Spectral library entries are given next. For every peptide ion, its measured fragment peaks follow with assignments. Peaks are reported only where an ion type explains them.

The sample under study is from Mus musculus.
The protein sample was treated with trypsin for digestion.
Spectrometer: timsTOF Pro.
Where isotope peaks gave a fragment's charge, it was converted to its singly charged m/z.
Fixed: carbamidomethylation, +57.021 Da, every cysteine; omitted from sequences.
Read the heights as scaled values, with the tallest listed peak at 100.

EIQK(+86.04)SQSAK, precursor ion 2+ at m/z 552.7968
```text
[371.195, 4] b_3
[433.237, 13] y_4
[503.245, 6] y_5-NH3
[520.272, 63] y_5
[567.308, 15] b_4-H2O
[585.318, 5] b_4
[734.401, 89] y_6
[844.443, 28] y_7-H2O
[845.436, 29] y_7-NH3
[862.463, 100] y_7
[958.468, 9] b_8
```
Reliability: fairly high, 90%

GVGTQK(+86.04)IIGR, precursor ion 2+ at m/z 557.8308
```text
[287.133, 2] internal GTQ
[315.164, 2] b_4
[345.222, 3] y_3
[425.208, 1] b_5-H2O
[458.306, 5] y_4
[479.786, 4] y_8²⁺
[639.348, 3] b_6-H2O
[657.353, 4] b_6
[672.433, 15] y_5
[752.435, 1] b_7-H2O
[770.440, 5] b_7
[783.465, 1] y_6-NH3
[800.496, 17] y_6
[865.509, 2] b_8-H2O
[883.524, 5] b_8
[901.543, 5] y_7
[940.552, 3] b_9
[958.566, 26] y_8
[1057.639, 1] y_9
[1114.656, 100] p
```
Reliability: fairly high, 90%

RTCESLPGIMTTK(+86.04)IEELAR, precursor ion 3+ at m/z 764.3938
```text
[359.241, 14] y_3
[399.207, 6] internal PGIM
[447.229, 4] internal IMTT
[523.301, 9] y_8²⁺
[573.813, 20] y_9²⁺
[617.327, 73] y_5
[625.334, 12] y_16³⁺
[678.681, 9] y_17³⁺
[730.404, 20] y_6
[747.348, 24] b_6
[758.393, 27] p-H2O³⁺
[901.424, 37] b_8
[944.539, 28] y_7
[1014.506, 100] b_9
[1045.577, 20] y_8
[1128.615, 13] y_9-H2O
[1145.543, 46] b_10
[1146.617, 18] y_9
[1277.666, 9] y_10
[1278.678, 10] y_10 iso1
[1329.636, 29] b_12-H2O
[1544.813, 47] y_13
[1561.776, 67] b_13
[1674.857, 29] b_14
[2117.043, 10] b_18
[2291.175, 62] p
```
Reliability: fairly high, 90%